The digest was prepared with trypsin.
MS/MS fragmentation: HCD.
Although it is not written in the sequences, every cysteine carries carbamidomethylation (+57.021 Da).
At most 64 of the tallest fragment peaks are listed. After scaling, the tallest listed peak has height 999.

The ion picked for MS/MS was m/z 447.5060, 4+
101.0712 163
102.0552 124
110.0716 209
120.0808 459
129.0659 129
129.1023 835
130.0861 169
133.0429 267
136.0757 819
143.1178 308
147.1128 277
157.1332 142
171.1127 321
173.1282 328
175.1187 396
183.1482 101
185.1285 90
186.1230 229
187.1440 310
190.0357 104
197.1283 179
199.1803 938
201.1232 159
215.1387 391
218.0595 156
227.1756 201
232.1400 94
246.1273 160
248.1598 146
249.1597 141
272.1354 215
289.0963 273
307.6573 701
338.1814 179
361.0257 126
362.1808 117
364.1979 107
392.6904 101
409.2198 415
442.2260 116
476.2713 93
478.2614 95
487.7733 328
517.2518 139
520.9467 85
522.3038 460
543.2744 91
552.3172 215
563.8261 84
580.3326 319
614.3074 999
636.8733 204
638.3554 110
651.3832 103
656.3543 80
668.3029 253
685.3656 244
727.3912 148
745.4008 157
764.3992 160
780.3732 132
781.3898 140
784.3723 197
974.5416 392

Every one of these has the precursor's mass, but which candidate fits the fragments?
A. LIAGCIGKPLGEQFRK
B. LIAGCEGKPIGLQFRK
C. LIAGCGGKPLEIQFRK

A
b and y ion matches: 11 for A, 6 for B and 6 for C.

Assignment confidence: 99%
Explained peaks: 101.0712 (imm. Q); 102.0552 (imm. E); 120.0808 (imm. F); 129.1023 (y1-H2O+); 130.0861 (y1-NH3+); 133.0429 (imm. C(cam)); 147.1128 (y1+); 199.1803 (a2+); 227.1756 (b2+); 289.0963 (int. AGC); 478.2614 (y12+++); 487.7733 (y8++); 520.9467 (y14+++); 580.3326 (y10++); 636.8733 (y11++); 685.3656 (b7+); 745.4008 (y13++); 764.3992 (y6+); 974.5416 (y8+)